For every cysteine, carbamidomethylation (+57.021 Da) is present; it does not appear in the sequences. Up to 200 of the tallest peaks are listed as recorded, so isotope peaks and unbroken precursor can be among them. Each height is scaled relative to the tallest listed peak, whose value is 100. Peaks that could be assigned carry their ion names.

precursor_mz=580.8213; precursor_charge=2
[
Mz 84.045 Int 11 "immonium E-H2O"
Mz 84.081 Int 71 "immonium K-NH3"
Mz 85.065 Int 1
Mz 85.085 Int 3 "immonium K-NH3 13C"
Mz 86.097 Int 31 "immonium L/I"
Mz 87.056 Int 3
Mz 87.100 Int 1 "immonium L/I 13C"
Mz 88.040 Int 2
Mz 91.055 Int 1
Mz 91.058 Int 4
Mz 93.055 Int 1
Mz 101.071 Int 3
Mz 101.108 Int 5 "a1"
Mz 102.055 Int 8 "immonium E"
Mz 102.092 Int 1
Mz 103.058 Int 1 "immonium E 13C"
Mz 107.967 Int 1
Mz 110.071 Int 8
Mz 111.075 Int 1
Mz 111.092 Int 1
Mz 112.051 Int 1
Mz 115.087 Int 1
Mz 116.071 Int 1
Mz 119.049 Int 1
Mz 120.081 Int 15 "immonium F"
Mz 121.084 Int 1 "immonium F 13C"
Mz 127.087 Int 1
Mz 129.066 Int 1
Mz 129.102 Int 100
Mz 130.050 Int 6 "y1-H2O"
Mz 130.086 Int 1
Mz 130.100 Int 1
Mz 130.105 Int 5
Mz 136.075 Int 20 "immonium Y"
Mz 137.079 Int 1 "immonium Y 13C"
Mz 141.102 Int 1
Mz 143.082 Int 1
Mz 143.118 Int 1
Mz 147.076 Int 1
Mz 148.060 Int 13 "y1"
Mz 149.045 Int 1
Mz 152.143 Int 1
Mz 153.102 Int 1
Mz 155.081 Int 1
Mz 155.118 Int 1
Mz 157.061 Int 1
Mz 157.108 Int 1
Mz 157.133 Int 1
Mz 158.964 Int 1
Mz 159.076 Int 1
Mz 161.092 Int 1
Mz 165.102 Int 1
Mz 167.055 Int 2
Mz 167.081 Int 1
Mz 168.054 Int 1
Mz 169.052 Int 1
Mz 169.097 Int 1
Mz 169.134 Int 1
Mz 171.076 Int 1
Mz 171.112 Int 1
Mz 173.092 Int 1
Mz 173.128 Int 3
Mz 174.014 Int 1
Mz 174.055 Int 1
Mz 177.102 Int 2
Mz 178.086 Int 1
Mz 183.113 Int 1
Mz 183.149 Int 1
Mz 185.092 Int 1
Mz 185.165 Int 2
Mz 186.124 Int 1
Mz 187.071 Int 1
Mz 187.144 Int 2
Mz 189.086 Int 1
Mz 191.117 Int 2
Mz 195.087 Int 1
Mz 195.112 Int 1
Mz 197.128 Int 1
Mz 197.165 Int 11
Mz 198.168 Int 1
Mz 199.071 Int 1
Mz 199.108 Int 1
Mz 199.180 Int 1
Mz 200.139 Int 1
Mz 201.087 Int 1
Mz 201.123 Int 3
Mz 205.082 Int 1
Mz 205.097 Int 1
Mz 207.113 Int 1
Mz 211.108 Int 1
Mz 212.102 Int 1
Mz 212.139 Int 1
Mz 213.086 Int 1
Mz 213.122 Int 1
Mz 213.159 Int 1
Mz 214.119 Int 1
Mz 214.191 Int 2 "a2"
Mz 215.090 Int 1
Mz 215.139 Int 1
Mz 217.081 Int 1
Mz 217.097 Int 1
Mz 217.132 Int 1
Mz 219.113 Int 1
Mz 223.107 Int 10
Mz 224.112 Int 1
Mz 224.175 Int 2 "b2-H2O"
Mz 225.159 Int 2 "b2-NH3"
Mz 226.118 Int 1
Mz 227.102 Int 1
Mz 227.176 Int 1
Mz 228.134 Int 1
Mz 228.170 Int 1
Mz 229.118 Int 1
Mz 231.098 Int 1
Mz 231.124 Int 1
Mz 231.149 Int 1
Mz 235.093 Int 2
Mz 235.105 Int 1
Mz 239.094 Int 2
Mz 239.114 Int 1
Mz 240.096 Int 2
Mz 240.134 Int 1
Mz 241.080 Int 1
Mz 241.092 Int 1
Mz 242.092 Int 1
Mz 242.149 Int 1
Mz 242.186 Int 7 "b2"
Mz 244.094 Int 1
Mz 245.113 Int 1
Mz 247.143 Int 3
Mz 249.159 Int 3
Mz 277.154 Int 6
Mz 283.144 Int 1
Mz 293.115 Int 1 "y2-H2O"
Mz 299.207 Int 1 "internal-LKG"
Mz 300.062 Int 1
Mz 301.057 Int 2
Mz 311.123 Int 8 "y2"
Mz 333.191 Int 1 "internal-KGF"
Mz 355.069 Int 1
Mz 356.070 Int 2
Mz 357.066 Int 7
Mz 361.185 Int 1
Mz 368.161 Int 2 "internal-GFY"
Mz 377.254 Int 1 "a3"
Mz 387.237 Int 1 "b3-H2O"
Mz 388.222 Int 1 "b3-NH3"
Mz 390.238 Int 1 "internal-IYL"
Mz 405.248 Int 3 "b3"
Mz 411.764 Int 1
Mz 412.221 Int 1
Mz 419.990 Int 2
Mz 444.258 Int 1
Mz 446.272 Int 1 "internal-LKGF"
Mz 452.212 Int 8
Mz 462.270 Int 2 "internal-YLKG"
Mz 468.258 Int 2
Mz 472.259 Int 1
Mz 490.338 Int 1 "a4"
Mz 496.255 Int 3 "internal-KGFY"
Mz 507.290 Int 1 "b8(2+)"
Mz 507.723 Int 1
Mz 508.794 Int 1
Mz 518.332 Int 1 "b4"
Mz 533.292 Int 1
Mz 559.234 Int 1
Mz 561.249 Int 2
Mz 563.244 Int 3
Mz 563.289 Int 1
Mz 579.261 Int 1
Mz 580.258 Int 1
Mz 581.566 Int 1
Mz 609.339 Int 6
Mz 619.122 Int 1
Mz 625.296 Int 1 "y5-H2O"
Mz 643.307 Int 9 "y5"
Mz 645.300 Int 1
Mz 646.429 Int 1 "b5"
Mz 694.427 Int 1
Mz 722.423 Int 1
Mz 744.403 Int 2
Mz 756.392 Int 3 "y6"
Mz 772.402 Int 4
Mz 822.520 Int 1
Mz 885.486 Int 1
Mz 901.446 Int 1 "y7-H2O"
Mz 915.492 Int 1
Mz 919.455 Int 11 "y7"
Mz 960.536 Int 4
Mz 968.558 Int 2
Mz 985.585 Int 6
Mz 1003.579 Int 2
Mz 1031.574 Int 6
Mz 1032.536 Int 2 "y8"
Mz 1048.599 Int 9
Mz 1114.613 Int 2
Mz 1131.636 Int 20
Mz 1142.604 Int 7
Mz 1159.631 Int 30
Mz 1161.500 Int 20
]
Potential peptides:
#1 KIYLKGFYE [high]
Molecular formula: C58H85N11O14 | Monoisotopic mass: 1159.6277 Da | Share of listed intensity explained: 39% | Bonds covered: 7 of 8 | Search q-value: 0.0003 | Source protein: Leucine--tRNA ligase, cytoplasmic (LARS1, Q9P2J5) | Location: 466-474

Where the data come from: The analysed material came from Homo sapiens. Experimental condition: strain: HEK 293T cells (expression host); material: purified recombinant Sgk3 protein; extract: GluC digest. The digest was prepared with Glu-C. MS/MS acquired on Q Exactive. Where isotope peaks gave a fragment's charge, it was converted to its singly charged m/z.